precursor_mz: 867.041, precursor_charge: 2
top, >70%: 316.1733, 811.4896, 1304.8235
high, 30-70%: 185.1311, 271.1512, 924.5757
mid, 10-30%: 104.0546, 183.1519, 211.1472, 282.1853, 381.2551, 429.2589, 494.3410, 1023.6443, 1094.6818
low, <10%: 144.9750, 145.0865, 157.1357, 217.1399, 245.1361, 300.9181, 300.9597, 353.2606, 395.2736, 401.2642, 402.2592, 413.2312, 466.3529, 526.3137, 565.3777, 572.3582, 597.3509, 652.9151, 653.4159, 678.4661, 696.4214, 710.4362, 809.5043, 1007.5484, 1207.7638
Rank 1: ALMLPIAVLPAAGLLNR
Est. probability: 99%
Chemical formula: C80H141N21O19S
Bonds covered: 9 of 16
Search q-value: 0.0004
Stretches of unproven order: A1-L2, P10-A12, G13-R17
Peak annotations: M immonium (104.0546); a2 (157.1357); LP-CO internal (183.1519); b2 (185.1311); LP internal (211.1472); LM-CO internal (217.1399); LM internal (245.1361); PIA internal (282.1853); b3 (316.1733); PIAV internal (381.2551); LPIA internal (395.2736); a4 (401.2642); b4 (429.2589); PIAVL internal (494.3410); b5 (526.3137); y5 (572.3582); y13++ (652.9151); y13++ M+1 (653.4159); b7 (710.4362); b8 (809.5043); y8 (811.4896); y9 (924.5757); y10 (1023.6443); y11 (1094.6818); y12 (1207.7638); y13 (1304.8235)

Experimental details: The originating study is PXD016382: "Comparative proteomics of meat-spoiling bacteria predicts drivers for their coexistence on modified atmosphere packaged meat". Sample conditions: material: bacterial cells; medium: meat simulation medium; time: exponential growth phase. Digest: trypsin. Data were collected with HCD fragmentation on Q Exactive HF-X.